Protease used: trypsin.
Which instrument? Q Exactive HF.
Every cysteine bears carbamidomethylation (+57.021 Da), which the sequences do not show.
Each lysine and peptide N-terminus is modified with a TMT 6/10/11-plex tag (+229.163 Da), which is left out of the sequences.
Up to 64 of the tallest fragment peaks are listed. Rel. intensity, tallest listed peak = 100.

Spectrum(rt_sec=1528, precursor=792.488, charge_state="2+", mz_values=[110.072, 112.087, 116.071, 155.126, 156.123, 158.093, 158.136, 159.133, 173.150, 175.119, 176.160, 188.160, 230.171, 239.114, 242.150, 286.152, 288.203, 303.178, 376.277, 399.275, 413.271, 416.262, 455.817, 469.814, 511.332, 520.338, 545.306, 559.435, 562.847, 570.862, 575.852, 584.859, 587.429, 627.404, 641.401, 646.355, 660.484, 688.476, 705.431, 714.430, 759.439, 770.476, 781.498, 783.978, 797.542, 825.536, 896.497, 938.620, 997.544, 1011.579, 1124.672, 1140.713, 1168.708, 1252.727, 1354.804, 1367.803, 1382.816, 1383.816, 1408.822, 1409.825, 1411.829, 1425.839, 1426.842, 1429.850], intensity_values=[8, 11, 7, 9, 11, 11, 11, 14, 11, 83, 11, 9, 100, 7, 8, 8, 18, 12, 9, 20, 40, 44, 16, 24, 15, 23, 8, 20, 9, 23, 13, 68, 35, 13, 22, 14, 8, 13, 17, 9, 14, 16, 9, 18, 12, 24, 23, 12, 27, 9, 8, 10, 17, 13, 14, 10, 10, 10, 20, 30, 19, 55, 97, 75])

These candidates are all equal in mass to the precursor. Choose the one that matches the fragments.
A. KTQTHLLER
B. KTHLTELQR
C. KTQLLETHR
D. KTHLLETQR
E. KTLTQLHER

B, that is, KTHLTELQR.

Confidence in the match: very high
Fragment ions: 110.072 -> immonium H | 112.087 -> immonium R-NH3 | 158.093 -> y1-NH3 | 175.119 -> y1 | 230.171 -> tag ion | 239.114 -> internal TH | 242.150 -> internal LQ | 286.152 -> y2-NH3 | 303.178 -> y2 | 416.262 -> y3 | 469.814 -> b4++ | 511.332 -> b5-H2O++ | 520.338 -> b5++ | 545.306 -> y4 | 559.435 -> a1 | 575.852 -> b6-H2O++ | 584.859 -> b6++ | 587.429 -> b1 | 641.401 -> b7++ | 646.355 -> y5 | 660.484 -> a2 | 688.476 -> b2 | 705.431 -> b8++ | 759.439 -> y6 | 783.978 -> parent-NH3++ | 797.542 -> a3 | 825.536 -> b3 | 896.497 -> y7 | 938.620 -> b4 | 997.544 -> y8 | 1140.713 -> a6 | 1168.708 -> b6